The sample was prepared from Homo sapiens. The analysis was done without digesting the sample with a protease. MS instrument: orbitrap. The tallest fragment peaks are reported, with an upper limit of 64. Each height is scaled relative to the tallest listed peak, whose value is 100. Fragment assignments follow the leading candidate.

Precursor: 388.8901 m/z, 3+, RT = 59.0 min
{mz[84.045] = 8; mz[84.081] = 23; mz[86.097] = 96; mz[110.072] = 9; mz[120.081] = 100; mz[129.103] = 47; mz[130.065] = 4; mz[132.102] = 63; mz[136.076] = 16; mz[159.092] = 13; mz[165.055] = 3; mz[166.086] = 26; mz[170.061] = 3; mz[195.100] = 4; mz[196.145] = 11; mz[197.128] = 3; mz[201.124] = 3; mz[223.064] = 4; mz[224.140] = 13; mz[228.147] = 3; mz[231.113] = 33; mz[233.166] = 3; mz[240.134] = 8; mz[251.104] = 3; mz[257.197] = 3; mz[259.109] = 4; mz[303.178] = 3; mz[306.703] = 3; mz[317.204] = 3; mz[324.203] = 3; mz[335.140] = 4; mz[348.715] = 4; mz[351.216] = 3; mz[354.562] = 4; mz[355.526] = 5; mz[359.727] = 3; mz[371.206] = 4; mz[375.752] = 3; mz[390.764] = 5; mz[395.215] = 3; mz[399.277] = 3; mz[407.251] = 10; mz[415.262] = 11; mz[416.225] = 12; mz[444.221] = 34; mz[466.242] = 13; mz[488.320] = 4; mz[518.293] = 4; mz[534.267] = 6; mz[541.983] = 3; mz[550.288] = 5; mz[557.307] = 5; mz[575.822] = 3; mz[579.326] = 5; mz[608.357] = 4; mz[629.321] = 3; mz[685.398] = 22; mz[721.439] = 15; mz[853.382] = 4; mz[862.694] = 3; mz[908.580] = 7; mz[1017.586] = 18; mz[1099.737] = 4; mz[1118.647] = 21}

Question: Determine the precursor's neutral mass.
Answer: M = (m/z − 1.00728) × 3 = 1163.648 Da.

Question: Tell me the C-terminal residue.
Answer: Phenylalanine, F.

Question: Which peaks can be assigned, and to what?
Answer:
84.045 imm(E-H2O)
84.081 imm(K-NH3)
86.097 imm(L/I)
120.081 imm(F)
159.092 imm(W)
166.086 y1
228.147 b2
257.197 internal-KK
407.251 b7 2+
416.225 a4
444.221 b4
557.307 b5
608.357 y4
685.398 b6
721.439 y5

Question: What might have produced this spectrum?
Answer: ARSEIKKWF, 0.99

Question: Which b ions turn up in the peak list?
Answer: b2, b4, b5, b6 and b7.

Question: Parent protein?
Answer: Zinc fingers and homeoboxes protein 2 (ZHX2, Q9Y6X8), residues 479 to 487.

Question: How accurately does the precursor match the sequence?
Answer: The theoretical m/z is 388.8890, which gives an error of +2.9 ppm.